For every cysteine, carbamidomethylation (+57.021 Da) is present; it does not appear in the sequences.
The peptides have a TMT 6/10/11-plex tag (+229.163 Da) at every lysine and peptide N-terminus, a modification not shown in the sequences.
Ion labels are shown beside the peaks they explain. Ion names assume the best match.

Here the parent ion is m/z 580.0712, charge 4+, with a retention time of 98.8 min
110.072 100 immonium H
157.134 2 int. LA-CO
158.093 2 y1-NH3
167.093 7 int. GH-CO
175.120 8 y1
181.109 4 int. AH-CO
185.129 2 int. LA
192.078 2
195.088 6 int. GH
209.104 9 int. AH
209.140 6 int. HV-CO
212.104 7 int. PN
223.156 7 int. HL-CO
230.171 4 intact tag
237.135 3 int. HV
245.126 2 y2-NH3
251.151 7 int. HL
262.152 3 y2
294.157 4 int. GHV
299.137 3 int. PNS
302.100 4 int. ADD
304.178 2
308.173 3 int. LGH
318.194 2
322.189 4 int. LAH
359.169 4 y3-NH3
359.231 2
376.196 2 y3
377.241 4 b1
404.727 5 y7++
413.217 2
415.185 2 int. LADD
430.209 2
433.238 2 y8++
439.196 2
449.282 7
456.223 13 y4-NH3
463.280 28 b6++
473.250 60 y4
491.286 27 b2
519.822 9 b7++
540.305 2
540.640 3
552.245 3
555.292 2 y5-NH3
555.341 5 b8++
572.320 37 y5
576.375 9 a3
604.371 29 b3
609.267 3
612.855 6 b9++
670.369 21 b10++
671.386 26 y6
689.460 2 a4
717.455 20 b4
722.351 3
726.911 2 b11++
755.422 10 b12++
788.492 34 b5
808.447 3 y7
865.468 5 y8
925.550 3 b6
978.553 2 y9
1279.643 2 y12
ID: FNLLAHLADDLGHVVPNSR (very strong)
Modifications: only the fixed ones | Chemical formula: C101[13C]4H166N29[15N]O29 | Calculated mass: 2316.2542 Da | Bond coverage: 18 of 18 | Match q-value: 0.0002 | Source protein: Large ribosomal subunit protein mL50 (MRPL50, Q8N5N7) | Position in protein: 98-116 | Protein's organism: Homo sapiens

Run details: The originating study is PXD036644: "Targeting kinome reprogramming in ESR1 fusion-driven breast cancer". Species in the dataset: Homo sapiens and Mus musculus. enzyme=trypsin. Mass spectrometer LTQ Orbitrap, fragmentation HCD.